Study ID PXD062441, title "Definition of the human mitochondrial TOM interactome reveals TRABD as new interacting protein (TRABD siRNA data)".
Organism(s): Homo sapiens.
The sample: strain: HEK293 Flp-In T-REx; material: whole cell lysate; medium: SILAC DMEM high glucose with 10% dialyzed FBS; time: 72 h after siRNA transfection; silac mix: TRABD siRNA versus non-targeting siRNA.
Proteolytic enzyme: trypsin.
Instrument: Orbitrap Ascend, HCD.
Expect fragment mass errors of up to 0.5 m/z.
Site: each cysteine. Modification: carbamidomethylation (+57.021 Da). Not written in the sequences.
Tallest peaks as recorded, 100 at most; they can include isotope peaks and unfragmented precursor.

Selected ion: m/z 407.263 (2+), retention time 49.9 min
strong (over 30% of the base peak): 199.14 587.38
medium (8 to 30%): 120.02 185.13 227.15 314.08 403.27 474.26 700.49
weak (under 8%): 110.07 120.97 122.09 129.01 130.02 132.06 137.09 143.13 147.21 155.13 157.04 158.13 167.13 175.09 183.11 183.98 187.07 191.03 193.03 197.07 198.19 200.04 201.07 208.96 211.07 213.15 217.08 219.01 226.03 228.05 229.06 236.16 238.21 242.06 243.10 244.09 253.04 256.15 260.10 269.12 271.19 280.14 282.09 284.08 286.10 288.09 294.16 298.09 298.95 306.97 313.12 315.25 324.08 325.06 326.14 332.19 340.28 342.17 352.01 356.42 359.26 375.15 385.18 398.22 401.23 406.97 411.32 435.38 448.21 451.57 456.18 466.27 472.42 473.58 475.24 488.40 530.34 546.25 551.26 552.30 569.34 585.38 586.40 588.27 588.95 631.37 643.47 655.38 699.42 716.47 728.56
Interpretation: IILAAFR(+10.01)
Estimated confidence: 95%
Not ruled out: n/a
PTMs: a heavy SILAC label on R7 | Formula: C33[13C]6H66N6[15N]4O8 | Theoretical neutral mass: 812.5148 Da | Explained intensity: 66% | Cleavages seen: 6 of 6
Labelled peaks:
y(1) 185.13
y(2) 332.19
y(3) 403.27
y(4) 474.26
y(5) 587.38
y(6) 700.49
b(2) 227.15
y(1)-H2O 167.13
y(2)-H2O 314.08
y(3)-H2O 385.18
y(5)-H2O 569.34
a(2) 199.14
imm. F 120.02
y(4) isotope 475.24
y(5) isotope 588.27